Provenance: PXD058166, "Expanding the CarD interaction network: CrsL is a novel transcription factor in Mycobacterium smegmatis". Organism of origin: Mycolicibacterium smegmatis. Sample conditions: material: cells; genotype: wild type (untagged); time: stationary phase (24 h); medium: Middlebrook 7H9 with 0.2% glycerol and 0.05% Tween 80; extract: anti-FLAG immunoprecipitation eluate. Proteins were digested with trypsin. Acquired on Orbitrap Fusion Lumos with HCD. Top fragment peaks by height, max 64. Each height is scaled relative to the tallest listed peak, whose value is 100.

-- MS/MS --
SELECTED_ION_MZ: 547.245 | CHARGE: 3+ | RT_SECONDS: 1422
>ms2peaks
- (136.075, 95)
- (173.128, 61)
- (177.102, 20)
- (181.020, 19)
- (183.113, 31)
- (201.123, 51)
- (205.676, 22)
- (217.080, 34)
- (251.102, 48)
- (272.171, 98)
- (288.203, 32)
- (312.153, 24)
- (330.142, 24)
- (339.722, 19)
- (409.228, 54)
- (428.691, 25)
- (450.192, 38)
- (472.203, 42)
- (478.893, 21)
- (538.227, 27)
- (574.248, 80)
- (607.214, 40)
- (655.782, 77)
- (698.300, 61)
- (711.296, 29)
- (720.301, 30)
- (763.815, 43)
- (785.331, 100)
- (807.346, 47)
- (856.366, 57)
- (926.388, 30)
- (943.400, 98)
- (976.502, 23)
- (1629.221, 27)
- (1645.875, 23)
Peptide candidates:
- LSEYGFSASC[Carbamidomethyl]EHPR (prob. 99%)
Elemental formula: C70H102N20O24S; Monoisotopic mass: 1638.7097 Da; Share of listed intensity explained: 70%; Bonds covered: 10 of 13; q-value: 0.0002; Source protein: amidase (amiC, I7FBP3); Residues: 125-138; Measured neutral mass: 1638.713 Da; Stretches of unproven order: G5-F6, C10-E11, P13-R14
Fragment assignments:
y2 272.171
y3 409.228
y5 698.300
y6 785.331
y7 856.366
y7(2+) 428.691
y8 943.400
y8(2+) 472.203
y10(2+) 574.248
y11(2+) 655.782
y12(2+) 720.301
y13(2+) 763.815
b2 201.123
y12-H2O(2+) 711.296
b2-H2O 183.113
b3-H2O 312.153
a2 173.128
int. SE 217.080
imm(Y) 136.075